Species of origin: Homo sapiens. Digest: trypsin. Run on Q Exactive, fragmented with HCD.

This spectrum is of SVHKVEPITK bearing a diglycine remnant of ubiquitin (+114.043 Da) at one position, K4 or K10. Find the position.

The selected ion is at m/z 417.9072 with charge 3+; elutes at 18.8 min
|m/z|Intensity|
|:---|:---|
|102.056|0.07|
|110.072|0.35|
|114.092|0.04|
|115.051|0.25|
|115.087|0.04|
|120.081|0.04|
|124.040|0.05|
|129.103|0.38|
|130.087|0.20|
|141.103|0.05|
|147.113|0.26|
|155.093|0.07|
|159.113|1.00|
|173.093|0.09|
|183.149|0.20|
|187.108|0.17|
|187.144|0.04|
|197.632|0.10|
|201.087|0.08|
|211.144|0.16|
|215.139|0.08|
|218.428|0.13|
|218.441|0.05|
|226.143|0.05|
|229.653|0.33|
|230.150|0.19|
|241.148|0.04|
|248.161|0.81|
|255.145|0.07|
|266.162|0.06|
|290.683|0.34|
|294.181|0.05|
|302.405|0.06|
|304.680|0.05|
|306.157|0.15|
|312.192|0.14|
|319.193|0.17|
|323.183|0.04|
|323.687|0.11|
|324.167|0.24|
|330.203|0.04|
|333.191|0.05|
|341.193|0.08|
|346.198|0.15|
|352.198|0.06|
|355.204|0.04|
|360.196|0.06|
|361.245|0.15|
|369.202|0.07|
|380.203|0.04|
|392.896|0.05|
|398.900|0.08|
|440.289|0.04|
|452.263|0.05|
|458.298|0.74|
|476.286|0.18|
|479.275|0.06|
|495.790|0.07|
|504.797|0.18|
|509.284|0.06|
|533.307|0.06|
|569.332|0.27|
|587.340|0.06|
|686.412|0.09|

K4 is the site: SVHK[GG]VEPITK. y4++ at 229.653, y2+ at 248.161 and y4+ at 458.298 will fit K4 but will not fit K10.

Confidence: 0.99
Fragment assignments:
ion	m/z
E immonium	102.056
H immonium	110.072
y1-H2O+	129.103
y1-NH3+	130.087
y1+	147.113
a2+	159.113
internal PI-CO	183.149
b2+	187.108
internal IT-CO	187.144
internal PI	211.144
internal IT	215.139
y4++	229.653
y2-H2O+	230.150
y2+	248.161
internal PIT-H2O	294.181
b3-H2O+	306.157
internal PIT	312.192
b3+	324.167
b5++	333.191
y3+	361.245
internal HK[GG]	380.203
y4-H2O+	440.289
y4+	458.298
internal VHK[GG]	479.275
y8++	533.307
y5-H2O+	569.332
y5+	587.340
y6+	686.412